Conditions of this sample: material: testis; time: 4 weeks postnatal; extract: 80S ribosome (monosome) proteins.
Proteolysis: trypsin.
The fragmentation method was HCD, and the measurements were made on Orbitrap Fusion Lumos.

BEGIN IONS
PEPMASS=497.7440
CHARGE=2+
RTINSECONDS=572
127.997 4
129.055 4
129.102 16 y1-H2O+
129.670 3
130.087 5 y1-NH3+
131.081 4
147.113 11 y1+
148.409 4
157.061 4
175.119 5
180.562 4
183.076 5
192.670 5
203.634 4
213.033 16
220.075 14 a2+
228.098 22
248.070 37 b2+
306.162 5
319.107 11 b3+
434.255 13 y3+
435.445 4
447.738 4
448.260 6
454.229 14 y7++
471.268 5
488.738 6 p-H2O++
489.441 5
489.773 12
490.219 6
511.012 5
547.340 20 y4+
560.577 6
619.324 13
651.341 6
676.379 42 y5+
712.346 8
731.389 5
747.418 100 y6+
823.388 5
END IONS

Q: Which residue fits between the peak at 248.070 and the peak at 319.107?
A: The two peaks differ by 71.037; this matches alanine (A), residue mass 71.037.

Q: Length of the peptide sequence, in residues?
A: Number of residues: 8.

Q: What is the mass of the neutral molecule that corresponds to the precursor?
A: 993.473 Da [(m/z − 1.00728) × 2].

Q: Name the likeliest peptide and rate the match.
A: SC[Carbamidomethyl]AEIMRK (0.99)

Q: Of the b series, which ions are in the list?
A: b2 and b3.